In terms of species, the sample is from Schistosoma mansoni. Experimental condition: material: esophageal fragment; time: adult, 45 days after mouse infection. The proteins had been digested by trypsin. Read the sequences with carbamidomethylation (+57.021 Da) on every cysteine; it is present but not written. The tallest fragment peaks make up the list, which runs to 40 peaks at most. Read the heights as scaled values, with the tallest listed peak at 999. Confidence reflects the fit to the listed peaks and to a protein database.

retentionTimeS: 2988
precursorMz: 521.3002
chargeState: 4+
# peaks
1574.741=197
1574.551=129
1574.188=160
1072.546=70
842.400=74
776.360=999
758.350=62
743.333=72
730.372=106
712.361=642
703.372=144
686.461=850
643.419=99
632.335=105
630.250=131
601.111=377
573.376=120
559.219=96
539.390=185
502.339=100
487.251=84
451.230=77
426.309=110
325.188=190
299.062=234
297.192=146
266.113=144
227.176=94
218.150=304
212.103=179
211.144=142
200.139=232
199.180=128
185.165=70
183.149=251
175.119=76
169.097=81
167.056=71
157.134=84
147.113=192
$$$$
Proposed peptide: AKLILFPLNPAKPQAM(ox)DAK
Confidence: 0.90
Lower-ranked matches: none found
Formula: C96H160N24O25S
Theoretical neutral mass: 2081.1707 Da
Share of listed intensity explained: 55%
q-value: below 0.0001
Precursor neutral mass: 2081.172 Da
Residues the ladder does not order: A1-K2, P7-N9, P10-K12, P13-D17
Peak annotations: y1 147.113 | y2 218.150 | y7 776.360 | y10 1072.546 | b2 200.139 | b4 426.309 | b5 539.390 | b6 686.461 | y5-CH4SO 487.251 | y7-CH4SO 712.361 | y7-H2O 758.350 | int. PAK 297.192 | int. PLN 325.188 | int. PQAM(ox)D 559.219